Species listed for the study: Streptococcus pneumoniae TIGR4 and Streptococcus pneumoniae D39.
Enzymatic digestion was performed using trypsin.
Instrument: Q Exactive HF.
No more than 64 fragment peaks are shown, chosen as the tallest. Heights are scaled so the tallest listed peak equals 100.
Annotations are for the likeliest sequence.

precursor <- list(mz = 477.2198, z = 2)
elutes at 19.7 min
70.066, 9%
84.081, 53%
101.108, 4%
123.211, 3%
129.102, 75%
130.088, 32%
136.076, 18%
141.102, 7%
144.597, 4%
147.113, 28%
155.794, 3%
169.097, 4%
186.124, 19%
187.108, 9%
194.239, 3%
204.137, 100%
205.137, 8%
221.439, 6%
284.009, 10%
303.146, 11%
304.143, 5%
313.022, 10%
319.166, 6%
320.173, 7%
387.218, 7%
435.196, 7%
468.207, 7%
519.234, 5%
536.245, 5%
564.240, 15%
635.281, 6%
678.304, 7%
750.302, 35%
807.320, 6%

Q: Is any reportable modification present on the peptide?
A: None.

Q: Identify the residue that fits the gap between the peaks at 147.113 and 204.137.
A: For a gap of 57.024, the match is glycine (G), with residue mass 57.021.

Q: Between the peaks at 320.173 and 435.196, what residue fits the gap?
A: The match is aspartate (D): gap 115.023, residue mass 115.027.

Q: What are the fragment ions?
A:
y2: 204.14
y1-H2O: 129.10
imm. K-NH3: 84.08
b6: 750.30
y1-NH3: 130.09
y1: 147.11
y2-H2O: 186.12
imm. Y: 136.08
b4: 564.24
b2-NH3: 303.15
y2-NH3: 187.11
y2 13C: 205.14
b3: 435.20
b2: 320.17
p-H2O²⁺: 468.21
y3: 319.17
b5: 635.28
b7: 807.32
a4: 536.25
y5: 519.23
imm. K: 101.11

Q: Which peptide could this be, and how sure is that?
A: YRDEADGK (near certain, 99%)